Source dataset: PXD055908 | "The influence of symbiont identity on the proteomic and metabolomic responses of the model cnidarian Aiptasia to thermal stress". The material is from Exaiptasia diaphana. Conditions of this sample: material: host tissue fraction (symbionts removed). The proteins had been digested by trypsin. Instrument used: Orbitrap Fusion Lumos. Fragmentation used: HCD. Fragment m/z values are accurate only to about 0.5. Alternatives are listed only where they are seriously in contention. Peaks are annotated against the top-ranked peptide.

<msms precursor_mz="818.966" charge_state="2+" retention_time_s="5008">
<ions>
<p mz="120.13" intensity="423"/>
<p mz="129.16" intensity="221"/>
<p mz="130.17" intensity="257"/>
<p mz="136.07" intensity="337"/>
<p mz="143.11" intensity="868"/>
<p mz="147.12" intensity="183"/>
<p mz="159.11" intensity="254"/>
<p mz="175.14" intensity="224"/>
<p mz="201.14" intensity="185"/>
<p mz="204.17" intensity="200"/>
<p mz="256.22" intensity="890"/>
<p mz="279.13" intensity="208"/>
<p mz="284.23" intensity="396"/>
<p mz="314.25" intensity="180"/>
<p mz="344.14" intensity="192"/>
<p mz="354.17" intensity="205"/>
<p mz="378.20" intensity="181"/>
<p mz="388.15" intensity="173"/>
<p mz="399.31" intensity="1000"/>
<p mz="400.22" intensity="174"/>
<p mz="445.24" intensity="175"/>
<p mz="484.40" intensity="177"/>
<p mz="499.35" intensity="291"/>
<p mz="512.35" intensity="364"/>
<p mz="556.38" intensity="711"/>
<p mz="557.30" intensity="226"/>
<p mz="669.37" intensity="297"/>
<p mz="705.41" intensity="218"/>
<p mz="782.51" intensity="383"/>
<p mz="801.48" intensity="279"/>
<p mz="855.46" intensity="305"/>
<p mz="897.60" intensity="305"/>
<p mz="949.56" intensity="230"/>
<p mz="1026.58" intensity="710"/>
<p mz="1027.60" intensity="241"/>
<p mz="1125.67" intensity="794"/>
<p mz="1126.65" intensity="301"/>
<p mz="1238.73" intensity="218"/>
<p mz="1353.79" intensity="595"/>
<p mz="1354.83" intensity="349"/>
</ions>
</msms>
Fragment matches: 143.11 a(1), 175.14 y(1), 256.22 a(2), 284.23 b(2), 399.31 b(3), 400.22 b(3) isotope, 484.40 a(4), 499.35 y(4), 512.35 b(4), 556.38 y(5), 557.30 y(5) isotope, 669.37 y(6), 782.51 y(7), 855.46 b(7), 897.60 y(8), 1026.58 y(9), 1027.60 y(9) isotope, 1125.67 y(10), 1126.65 y(10) isotope, 1238.73 y(11), 1353.79 y(12), 1354.83 y(12) isotope
Peptide call: [+57.0215]-LLDIVEDLIGPNIR [0.65]